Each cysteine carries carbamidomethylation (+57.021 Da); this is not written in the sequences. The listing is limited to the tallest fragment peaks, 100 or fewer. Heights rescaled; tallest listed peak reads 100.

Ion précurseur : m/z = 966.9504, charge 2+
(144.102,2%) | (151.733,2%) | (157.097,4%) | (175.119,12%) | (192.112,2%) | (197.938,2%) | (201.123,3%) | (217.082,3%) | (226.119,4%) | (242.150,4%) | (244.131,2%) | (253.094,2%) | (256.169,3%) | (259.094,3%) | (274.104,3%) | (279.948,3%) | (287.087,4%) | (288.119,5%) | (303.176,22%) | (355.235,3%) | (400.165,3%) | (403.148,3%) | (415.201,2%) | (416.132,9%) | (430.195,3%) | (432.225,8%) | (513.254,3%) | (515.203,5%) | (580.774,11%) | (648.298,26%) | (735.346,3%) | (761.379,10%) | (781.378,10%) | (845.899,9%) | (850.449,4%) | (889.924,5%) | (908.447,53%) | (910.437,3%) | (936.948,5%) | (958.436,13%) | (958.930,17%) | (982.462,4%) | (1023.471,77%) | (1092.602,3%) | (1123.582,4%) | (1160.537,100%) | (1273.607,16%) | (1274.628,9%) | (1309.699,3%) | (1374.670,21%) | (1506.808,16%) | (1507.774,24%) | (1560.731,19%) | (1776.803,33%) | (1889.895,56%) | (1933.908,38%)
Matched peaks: y1 +R (175.119); y2 +Q (303.176); y3 +E (432.225); y5 +SE (648.298); y6 +I (761.379); y7 +F (908.447); y8 +D (1023.471); y9 +H (1160.537); y9^2 (580.774); y10 +L (1273.607); y11 +T (1374.670); y13 +GE (1560.731); y15 +SE (1776.803); b1 +(+43.01)-L (157.097); b2 +S (244.131); b4 +EG (430.195); b8 (910.437); y3-17 (415.201); b2-18 (226.119); precursor-17^2 (958.436); int IS (201.123); int SE (217.082); int HD (253.094); int EE (259.094); int SEG (274.104); int GET (288.119); int HDF (400.165); int SEGE (403.148); precursor-17^2 M+1 (958.930)
Hits:
1. (+43.01)-LSEGETLHDFISEEQR (90%)
PTMs: carbamylation on the N-terminus; Molecular formula: C81H125N23O32; Calculated monoisotopic mass: 1931.8861 Da; From protein: 97 kDa heat shock protein isoform X1 (LOC113508321, A0A7E5X348)

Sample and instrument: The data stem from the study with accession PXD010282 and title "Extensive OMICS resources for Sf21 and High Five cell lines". Organisms in this study: Spodoptera frugiperda and Trichoplusia ni. Enzymatic digestion was performed using trypsin. Fragments with a clear isotope pattern were recalculated as singly charged ions.